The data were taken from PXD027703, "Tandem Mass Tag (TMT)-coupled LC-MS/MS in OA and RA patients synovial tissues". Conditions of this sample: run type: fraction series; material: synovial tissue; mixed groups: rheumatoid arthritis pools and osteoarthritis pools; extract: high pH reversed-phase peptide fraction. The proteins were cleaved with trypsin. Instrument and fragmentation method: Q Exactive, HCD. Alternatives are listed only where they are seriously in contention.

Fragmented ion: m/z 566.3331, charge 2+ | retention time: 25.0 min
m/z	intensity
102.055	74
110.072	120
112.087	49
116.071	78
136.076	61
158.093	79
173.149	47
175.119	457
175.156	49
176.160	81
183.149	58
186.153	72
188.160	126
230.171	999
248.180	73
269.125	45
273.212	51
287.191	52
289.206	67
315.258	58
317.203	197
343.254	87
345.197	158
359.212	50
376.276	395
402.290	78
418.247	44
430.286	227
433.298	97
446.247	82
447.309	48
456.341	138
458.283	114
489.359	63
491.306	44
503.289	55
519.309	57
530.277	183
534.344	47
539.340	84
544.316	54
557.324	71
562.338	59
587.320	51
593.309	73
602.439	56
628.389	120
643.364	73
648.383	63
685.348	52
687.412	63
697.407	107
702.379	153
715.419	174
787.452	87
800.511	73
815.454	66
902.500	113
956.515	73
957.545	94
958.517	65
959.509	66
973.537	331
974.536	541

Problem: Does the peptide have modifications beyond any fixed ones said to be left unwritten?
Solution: Yes. On the peptide: a TMT 6/10/11-plex tag on the N-terminus.

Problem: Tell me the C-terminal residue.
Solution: R (arginine).

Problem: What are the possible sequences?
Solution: (+229.16)-SLPTSLER, probability 0.95

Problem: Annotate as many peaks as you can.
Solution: y1 +R = 175.119 | y6 = 702.379 | b1 +(+229.16)-S = 317.203 | b2 +L = 430.286 | b4 +PT = 628.389 | b5 +S = 715.419 | b7 +LE = 957.545 | y1-NH3 = 158.093 | y5-H2O = 587.320 | y6-NH3 = 685.348 | b5-H2O = 697.407 | a1 = 289.206 | a2 = 402.290 | p-H2O++ = 557.324 | imm E = 102.055 | imm R-NH3 = 112.087 | intact tag = 230.171